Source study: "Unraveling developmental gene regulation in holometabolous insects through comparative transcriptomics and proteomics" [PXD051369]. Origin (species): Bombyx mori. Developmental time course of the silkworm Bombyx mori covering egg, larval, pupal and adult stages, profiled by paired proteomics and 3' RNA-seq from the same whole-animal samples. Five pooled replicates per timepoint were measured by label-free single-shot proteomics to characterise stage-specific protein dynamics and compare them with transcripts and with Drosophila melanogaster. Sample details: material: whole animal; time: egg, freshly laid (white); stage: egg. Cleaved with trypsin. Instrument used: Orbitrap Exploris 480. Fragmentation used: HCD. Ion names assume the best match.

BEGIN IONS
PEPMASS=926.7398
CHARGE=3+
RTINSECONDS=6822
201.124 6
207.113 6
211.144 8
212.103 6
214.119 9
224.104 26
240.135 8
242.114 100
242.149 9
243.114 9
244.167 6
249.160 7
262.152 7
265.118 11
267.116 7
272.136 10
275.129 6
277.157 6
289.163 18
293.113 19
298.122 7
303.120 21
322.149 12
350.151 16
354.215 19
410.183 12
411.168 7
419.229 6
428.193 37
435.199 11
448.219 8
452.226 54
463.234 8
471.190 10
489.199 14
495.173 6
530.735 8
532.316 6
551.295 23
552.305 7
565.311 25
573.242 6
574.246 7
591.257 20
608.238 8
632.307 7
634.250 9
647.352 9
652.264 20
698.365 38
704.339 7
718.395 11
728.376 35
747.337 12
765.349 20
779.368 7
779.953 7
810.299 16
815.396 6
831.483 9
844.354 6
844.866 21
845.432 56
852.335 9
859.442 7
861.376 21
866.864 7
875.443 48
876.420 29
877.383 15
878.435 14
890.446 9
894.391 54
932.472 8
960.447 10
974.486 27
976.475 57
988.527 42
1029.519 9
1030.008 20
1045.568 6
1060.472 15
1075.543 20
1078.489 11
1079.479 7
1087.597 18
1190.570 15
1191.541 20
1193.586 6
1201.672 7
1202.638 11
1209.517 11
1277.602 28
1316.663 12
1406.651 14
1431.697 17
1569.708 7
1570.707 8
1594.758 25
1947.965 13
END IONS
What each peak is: y2-NH3 at 272.136; a2 at 275.129; y2 at 289.163; b2 at 303.120; y3-NH3 at 435.199; y3 at 452.226; int WYL at 463.234; b3-H2O at 471.190; b3 at 489.199; int YESD at 495.173; b8-H2O(2+) at 530.735; y4 at 551.295; int PSMYE at 608.238; b4-H2O at 634.250; b4 at 652.264; y5 at 698.365; b5-H2O at 747.337; b5 at 765.349; y6 at 845.432; b6 at 894.391; y7 at 976.475; b8-H2O at 1060.472; y8 at 1075.543; y9 at 1190.570; b9 at 1209.517; y10 at 1277.602; y11 at 1406.651; y12 at 1569.708; y12 isotope at 1570.707
Potential peptides:
1. (fo)-HHWYLEPSMYESDVMFFVYNR (prob. 70%)